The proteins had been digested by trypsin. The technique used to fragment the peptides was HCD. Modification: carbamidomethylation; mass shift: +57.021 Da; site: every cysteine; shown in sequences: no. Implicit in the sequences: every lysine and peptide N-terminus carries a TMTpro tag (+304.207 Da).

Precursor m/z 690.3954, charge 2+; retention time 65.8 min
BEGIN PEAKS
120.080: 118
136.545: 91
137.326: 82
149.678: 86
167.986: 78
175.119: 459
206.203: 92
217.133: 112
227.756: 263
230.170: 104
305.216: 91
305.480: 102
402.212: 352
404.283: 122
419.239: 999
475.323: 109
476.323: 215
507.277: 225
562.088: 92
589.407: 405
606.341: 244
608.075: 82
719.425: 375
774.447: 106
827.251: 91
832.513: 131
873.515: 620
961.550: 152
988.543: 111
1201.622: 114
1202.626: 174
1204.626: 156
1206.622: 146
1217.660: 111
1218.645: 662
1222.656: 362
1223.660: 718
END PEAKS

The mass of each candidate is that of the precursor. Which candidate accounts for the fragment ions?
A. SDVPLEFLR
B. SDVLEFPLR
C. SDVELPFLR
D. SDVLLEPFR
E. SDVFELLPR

Result: D, SDVLLEPFR. How many b and y ions match? 6 for A, 7 for B, 6 for C, 10 for D and 6 for E.

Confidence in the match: near certain
Ion assignments: immonium F 120.080, y1 175.119, cleaved tag 305.216, y3-NH3 402.212, y3 419.239, b2 507.277, b3 606.341, b4 719.425, y6 774.447, b5 832.513, y7 873.515, b6 961.550, y8 988.543